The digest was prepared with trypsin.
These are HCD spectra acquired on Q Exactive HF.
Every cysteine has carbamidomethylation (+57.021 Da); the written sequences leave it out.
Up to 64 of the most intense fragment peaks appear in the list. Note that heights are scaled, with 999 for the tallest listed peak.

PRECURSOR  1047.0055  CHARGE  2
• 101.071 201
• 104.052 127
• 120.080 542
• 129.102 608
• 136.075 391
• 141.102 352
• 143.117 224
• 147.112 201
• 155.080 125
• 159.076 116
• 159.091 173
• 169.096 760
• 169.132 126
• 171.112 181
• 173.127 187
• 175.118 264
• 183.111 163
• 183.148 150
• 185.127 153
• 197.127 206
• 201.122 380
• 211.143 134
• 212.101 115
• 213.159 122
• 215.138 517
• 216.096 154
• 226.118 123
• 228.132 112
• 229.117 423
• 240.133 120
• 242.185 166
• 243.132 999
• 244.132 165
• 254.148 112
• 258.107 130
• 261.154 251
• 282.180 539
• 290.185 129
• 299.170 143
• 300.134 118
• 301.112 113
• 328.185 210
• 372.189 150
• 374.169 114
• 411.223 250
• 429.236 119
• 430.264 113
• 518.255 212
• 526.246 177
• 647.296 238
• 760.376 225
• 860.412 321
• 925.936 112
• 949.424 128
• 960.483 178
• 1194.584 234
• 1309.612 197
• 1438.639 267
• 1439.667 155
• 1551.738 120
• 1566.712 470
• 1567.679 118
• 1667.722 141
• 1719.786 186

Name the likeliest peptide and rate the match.
LEMPALEDFSSLLEEQNK
Confidence: confident, 99%

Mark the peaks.
* 147.112 = y1
* 261.154 = y2
* 518.255 = y4
* 647.296 = y5
* 760.376 = y6
* 960.483 = y8
* 1194.584 = y10
* 1309.612 = y11
* 1438.639 = y12
* 1551.738 = y13
* 860.412 = y15^2
* 925.936 = y16^2
* 243.132 = b2
* 374.169 = b3
* 129.102 = y1-H2O
* 244.132 = y2-NH3
* 372.189 = y3-NH3
* 215.138 = a2
* 282.180 = internal PAL
* 300.134 = internal MPA
* 411.223 = internal PALE
* 526.246 = internal PALED
* 101.071 = imm(Q)
* 104.052 = imm(M)
* 120.080 = imm(F)

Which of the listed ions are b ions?
b2 and b3.

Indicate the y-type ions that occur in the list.
y1, y2, y4, y5, y6, y8, y10, y11, y12, y13, y15 and y16.

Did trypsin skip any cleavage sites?
Missed cleavages: none.